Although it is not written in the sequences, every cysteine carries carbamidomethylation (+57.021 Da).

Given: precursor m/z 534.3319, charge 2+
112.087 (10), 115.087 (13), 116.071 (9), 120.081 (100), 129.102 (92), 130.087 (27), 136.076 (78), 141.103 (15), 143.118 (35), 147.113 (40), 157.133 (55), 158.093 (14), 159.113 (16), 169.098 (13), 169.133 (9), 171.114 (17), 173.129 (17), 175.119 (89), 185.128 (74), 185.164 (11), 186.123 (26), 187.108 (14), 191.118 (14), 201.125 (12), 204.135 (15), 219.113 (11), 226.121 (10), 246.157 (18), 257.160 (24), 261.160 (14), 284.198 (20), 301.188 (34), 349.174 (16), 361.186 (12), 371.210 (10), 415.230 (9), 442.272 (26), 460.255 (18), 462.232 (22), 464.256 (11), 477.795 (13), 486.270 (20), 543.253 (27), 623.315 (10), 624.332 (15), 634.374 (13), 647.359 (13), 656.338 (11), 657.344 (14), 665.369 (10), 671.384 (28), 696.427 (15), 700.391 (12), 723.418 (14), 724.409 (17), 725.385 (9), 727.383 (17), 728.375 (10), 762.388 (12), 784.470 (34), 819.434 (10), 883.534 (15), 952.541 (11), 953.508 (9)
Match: LAVLGKGQPGK [moderate, 65%]; LVALGKGQPGK [very low, 10%]
Two adjacent residues could be the other way round.
Observed mass: 1066.649 Da
Annotation, taking the likeliest candidate: 129.102: y1-H2O, 130.087: y1-NH3, 147.113: y1, 157.133: a2, 185.128: b2, 186.123: y2-H2O, 187.108: y2-NH3, 204.135: y2, 284.198: b3, 301.188: y3, 442.272: y9^2, 477.795: y10^2, 486.270: y5, 671.384: y7, 784.470: y8, 883.534: y9

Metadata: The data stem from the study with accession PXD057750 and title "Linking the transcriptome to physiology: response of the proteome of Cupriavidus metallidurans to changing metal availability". The sample was obtained from Cupriavidus metallidurans CH34. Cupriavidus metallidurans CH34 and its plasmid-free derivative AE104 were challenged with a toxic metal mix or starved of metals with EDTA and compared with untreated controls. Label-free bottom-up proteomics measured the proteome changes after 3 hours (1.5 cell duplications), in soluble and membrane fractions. Recorded for this sample: medium: Tris-buffered mineral salt medium with sodium gluconate. The peptides come from proteins digested with trypsin. Spectra were acquired by HCD fragmentation; the instrument was Orbitrap Exploris 480.